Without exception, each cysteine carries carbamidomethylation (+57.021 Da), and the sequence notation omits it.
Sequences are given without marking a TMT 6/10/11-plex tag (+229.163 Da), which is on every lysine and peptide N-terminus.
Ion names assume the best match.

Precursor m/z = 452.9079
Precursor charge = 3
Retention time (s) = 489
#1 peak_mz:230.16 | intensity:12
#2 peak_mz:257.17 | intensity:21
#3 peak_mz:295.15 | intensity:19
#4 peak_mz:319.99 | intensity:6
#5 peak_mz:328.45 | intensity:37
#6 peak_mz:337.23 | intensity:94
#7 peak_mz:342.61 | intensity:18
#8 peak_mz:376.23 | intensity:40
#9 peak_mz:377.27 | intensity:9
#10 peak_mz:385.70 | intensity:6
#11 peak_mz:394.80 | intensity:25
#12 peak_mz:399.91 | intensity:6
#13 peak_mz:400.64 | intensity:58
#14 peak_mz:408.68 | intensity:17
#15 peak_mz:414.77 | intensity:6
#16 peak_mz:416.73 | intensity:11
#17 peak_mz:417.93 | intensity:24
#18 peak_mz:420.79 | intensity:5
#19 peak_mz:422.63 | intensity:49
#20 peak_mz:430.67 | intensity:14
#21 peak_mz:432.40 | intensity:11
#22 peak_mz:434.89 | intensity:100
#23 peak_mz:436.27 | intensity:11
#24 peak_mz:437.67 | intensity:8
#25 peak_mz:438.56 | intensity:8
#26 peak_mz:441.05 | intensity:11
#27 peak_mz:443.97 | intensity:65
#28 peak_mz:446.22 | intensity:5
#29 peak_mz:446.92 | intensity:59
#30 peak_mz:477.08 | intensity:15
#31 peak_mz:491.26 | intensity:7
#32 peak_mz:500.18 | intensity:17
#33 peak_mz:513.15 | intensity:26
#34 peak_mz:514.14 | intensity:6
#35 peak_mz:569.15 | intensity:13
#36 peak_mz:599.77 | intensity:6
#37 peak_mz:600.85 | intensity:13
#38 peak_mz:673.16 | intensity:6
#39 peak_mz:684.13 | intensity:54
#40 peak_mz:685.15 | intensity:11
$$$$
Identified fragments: y1 +K 376.23; y2 +H 513.15; y2^2+ 257.17; y3 +C 673.16; y3^2+ 337.23; y4^2+ +D 394.80; b3 +TTH 569.15; b4 +D 684.13; b4^2+ 342.61; b5^2+ +C 422.63; b6^2+ +H 491.26; y4-H2O^2+ 385.70; precursor-H2O^3+ 446.92; y1 13C 377.27; y2 13C 514.14; b4 13C 685.15
Possible peptides:
  TTHDCHK	very high, 99%
Formula: C51[13C]8H95N15[15N]2O17S
Intensity explained: 48%
Backbone bonds with an ion: 4 of 6
Organism: Mus musculus

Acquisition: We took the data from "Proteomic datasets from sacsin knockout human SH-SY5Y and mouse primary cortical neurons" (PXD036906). Species: Mus musculus. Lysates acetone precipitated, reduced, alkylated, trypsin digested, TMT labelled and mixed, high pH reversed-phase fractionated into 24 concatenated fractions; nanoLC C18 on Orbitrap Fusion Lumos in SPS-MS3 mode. The proteins were cleaved with trypsin. Fragment ions were generated by CID. Fragment tolerance: 0.5 m/z.